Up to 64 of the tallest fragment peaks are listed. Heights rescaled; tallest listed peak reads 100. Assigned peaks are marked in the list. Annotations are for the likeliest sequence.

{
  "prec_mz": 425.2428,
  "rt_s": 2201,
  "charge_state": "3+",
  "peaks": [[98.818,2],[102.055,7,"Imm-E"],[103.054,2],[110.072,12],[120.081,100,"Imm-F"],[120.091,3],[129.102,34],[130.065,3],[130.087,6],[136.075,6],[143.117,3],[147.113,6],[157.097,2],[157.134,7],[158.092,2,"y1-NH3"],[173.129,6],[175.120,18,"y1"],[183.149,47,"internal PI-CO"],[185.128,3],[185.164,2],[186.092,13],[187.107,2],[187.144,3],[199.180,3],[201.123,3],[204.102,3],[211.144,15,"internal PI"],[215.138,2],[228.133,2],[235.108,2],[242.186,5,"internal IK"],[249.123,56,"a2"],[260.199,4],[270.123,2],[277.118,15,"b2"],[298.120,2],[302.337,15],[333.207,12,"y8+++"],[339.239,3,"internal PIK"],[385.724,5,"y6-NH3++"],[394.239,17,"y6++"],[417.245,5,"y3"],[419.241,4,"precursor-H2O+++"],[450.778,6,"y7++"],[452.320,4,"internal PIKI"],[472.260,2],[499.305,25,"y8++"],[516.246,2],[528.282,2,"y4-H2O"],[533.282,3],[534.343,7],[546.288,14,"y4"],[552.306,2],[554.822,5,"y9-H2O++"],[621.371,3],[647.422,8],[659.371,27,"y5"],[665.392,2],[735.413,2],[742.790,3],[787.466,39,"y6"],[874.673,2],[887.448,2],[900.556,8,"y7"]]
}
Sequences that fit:
1. FEPIKIEIER 0.99
Elemental formula: C59H96N14O17
Precursor mass error: -1.0 ppm
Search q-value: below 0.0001
Neutral mass: 1272.707 Da
Residues whose order the peaks leave open: F1-E2, I8-E9

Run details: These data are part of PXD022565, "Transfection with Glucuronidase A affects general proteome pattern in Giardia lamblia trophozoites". The sample originates from Giardia duodenalis assemblage B. The digestion used trypsin. How were the spectra acquired? On Q Exactive HF, using HCD.